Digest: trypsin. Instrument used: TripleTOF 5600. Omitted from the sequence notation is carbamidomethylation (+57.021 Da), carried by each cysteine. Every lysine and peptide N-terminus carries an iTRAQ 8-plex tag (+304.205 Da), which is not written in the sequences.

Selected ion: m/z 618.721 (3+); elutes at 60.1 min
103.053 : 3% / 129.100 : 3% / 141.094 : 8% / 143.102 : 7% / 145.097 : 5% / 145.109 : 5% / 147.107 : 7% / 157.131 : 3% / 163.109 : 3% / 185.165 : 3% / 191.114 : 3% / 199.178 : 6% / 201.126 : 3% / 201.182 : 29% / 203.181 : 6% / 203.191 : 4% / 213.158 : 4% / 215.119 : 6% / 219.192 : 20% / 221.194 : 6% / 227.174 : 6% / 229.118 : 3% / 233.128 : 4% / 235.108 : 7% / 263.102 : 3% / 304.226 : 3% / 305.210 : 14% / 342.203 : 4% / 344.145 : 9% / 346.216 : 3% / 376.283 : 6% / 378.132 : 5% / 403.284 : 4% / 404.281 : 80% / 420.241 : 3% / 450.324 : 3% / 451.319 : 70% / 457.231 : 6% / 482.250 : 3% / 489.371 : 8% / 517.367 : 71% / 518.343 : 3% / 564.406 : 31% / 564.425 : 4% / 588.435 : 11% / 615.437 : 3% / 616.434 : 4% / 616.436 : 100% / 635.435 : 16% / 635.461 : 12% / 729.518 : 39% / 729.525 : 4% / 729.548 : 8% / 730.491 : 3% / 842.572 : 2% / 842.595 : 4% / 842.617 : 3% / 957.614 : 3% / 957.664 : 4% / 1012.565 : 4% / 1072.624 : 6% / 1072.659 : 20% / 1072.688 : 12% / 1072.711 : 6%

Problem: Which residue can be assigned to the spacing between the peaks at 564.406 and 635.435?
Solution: It works out to 71.029, which fits alanine (A) (residue mass 71.037).

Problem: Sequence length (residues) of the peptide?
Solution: Number of residues: 11.

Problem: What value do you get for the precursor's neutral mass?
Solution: 1853.141 Da, found by subtracting 1.00728 from the m/z and multiplying the difference by 3.

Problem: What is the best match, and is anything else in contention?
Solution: VLVLLDDFAIK - 99%

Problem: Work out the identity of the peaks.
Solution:
mz,ion
185.165,internal-LV-CO
199.178,internal-LL-CO
201.126,internal-LD-CO
213.158,internal-LV
227.174,internal-LL
229.118,internal-LD
235.108,internal-DF-CO
263.102,internal-DF
305.210,whole tag
342.203,internal-LLD
344.145,internal-LDD
376.283,a1
378.132,internal-DDF
404.281,b1
451.319,y1
457.231,internal-LLDD
489.371,a2
517.367,b2
564.406,y2
588.435,a3
616.434,b3
635.435,y3
729.518,b4
842.595,b5
957.614,b6
1012.565,y6
1072.659,b7